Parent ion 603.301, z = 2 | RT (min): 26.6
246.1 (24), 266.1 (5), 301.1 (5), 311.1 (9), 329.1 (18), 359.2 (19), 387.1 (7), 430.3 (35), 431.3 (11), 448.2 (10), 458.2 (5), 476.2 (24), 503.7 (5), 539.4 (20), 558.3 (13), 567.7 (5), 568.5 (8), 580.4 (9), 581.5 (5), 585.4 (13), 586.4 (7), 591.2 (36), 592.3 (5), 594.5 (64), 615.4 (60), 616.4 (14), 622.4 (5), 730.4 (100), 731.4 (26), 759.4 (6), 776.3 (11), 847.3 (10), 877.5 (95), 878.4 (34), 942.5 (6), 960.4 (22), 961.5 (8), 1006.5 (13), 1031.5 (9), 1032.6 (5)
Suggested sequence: AGAEFDGQALAR
Match probability: 99%
PTMs: none
Monoisotopic mass: 1204.5836 Da
Share of listed intensity explained: 93%
Source protein: Medium/long-chain-fatty-acid--CoA ligase FadD6 (fadD6, O05307)
Position in protein: 510-521
Taxon: Mycobacterium tuberculosis
Order taken from the database: none
Peak identities: 246.1 [y2] | 301.1 [a4] | 311.1 [b4-H2O] | 329.1 [b4] | 359.2 [y3] | 430.3 [y4] | 431.3 [y4 13C] | 448.2 [a5] | 458.2 [b5-H2O] | 476.2 [b5] | 503.7 [y9^2] | 539.4 [y10^2] | 558.3 [y5] | 567.7 [y11^2] | 591.2 [b6] | 592.3 [b6 13C] | 594.5 [precursor-H2O^2] | 615.4 [y6] | 616.4 [y6 13C] | 730.4 [y7] | 731.4 [y7 13C] | 759.4 [b8-NH3] | 776.3 [b8] | 847.3 [b9] | 877.5 [y8] | 878.4 [y8 13C] | 942.5 [b10-H2O] | 960.4 [b10] | 961.5 [b10 13C] | 1006.5 [y9] | 1031.5 [b11] | 1032.6 [b11 13C]

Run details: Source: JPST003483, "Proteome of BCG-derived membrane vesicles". The sample comes from Mycobacterium tuberculosis variant bovis BCG. The proteomes of membrane vesicles (extracellular vesicles) from Mycobacterium bovis BCG were compared between two culture conditions: static culture in Sauton's medium, used for vaccine production, and planktonic culture in Mueller-Hinton II broth. Two samples came from each condition. The digestion used trypsin. The measurements were made on LTQ Orbitrap Velos Pro. Fragment masses are of low resolution, good to about 0.5 m/z.